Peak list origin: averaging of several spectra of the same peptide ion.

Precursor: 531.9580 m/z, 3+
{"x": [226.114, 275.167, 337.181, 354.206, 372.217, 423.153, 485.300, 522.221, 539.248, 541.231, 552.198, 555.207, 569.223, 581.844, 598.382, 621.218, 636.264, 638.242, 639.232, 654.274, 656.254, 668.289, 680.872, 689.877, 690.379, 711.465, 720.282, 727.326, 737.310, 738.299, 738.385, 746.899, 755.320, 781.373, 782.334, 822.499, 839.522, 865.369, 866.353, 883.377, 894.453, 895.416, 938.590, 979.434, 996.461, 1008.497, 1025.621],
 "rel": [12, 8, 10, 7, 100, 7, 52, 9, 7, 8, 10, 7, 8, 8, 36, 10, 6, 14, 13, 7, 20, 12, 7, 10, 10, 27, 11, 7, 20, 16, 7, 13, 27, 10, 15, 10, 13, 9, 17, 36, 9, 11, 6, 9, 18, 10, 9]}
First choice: TNESHSVQIILPQK - very strong, 99%
Modifications: none
Calculated monoisotopic mass: 1592.8522 Da
Intensity explained: 80%
Backbone bonds with an ion: 11 of 13
Matched peaks: 226.114 internal PQ, 275.167 y2, 354.206 y3-H2O, 372.217 y3, 485.300 y4, 541.231 a5, 552.198 b5-NH3, 569.223 b5, 581.844 y10²⁺, 598.382 y5, 638.242 b6-H2O, 639.232 b6-NH3, 656.254 b6, 680.872 y12-H2O²⁺, 689.877 y12²⁺, 690.379 y12²⁺ M+1, 711.465 y6, 727.326 a7, 737.310 b7-H2O, 738.299 b7-NH3, 738.385 y13-NH3²⁺, 746.899 y13²⁺, 755.320 b7, 822.499 y7-NH3, 839.522 y7, 865.369 b8-H2O, 866.353 b8-NH3, 883.377 b8, 938.590 y8, 979.434 b9-NH3, 996.461 b9, 1025.621 y9

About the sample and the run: Organism of origin: Zea mays. Peptide fragmentation: CID.